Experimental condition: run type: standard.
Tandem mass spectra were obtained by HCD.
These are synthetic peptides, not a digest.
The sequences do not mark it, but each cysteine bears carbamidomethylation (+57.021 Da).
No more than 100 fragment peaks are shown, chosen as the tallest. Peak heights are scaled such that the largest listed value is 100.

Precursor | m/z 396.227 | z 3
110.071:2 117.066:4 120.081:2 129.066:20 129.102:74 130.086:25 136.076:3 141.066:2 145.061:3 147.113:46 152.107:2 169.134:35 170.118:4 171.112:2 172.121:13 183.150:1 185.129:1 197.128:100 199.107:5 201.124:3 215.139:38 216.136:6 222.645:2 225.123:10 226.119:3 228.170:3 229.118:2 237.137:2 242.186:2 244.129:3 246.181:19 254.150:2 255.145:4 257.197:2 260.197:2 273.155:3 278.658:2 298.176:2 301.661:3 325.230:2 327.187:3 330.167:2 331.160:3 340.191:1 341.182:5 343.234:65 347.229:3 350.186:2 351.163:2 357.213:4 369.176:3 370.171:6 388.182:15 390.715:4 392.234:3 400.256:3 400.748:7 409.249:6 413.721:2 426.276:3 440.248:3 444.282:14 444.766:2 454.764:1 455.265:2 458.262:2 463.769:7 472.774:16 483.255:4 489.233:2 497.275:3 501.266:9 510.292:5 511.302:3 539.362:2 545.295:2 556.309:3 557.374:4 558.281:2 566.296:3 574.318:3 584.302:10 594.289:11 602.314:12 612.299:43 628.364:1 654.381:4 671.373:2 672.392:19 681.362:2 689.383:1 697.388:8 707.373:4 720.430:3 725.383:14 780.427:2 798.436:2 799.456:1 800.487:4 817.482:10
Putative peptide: EIGSKDLTPVK
Assignment confidence: secure, 99%
Runners-up: none
Mods: none
Chemical formula: C52H91N13O18
Explained intensity: 75%
Cleavages seen: 7 of 10
Observed mass: 1185.659 Da
Peak identities:
  117.066 internal GS-28
  129.102 y1-18
  130.086 y1-17
  145.061 internal GS
  147.113 y1
  169.134 internal PV-28
  171.112 internal IG
  172.121 y3^2
  197.128 internal PV
  199.107 internal TP
  201.124 internal DL-28
  215.139 a2
  216.136 internal SK
  222.645 y4^2
  225.123 b2-18
  228.170 y2-18
  229.118 internal DL
  244.129 internal KD
  246.181 y2
  255.145 internal GSK-18
  273.155 internal GSK
  298.176 internal TPV
  330.167 internal DLT
  331.160 internal SKD
  343.234 y3
  357.213 internal KDL
  369.176 b4-18
  388.182 internal GSKD
  392.234 y7-17^2
  400.748 y7^2
  413.721 b8-18^2
  444.282 y4
  458.262 internal KDLT
  463.769 y9-18^2
  472.774 y9^2
  497.275 b5-18
  612.299 b6-18
  654.381 y6-18
  672.392 y6
  725.383 b7-18
  800.487 y7